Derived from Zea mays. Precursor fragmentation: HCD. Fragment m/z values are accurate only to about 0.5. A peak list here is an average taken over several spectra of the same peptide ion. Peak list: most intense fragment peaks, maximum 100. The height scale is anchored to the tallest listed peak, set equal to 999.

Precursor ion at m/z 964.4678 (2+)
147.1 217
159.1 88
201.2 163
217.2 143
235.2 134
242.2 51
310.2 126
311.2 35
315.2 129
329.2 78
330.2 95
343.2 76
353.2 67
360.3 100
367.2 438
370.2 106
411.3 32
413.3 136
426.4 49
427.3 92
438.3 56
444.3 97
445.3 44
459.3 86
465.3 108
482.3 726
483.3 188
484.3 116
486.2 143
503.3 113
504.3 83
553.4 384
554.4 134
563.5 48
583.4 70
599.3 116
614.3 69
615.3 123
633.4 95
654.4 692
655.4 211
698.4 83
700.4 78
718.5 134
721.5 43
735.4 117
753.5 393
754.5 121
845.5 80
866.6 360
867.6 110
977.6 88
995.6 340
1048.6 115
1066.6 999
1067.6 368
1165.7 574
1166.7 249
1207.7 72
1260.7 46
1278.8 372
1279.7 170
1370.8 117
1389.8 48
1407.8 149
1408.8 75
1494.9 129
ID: FDGNSELVAELVTAN[+0.9840]GYK
Certainty: 99%
Modified residues: deamidation on N15; Elemental formula: C85H130N20O31; Share of listed intensity explained: 74%; Bonds covered: 14 of 17; Residues the ladder does not order: F1-N4
Ions assigned:
147.1 → y1
235.2 → a2
310.2 → y2
367.2 → y3
465.3 → y4-NH3
482.3 → y4
483.3 → y4 13C
503.3 → b5-H2O
553.4 → y5
554.4 → y5 13C
583.4 → y11^2
633.4 → b6-NH3
654.4 → y6
655.4 → y6 13C
735.4 → a7 or y7-H2O
753.5 → y7
754.5 → y7 13C
845.5 → b8-NH3
866.6 → y8
867.6 → y8 13C
977.6 → y9-H2O
995.6 → y9
1048.6 → y10-H2O
1066.6 → y10
1067.6 → y10 13C
1165.7 → y11
1166.7 → y11 13C
1260.7 → y12-H2O
1278.8 → y12
1279.7 → y12 13C
1389.8 → y13-H2O
1407.8 → y13
1408.8 → y13 13C
1494.9 → y14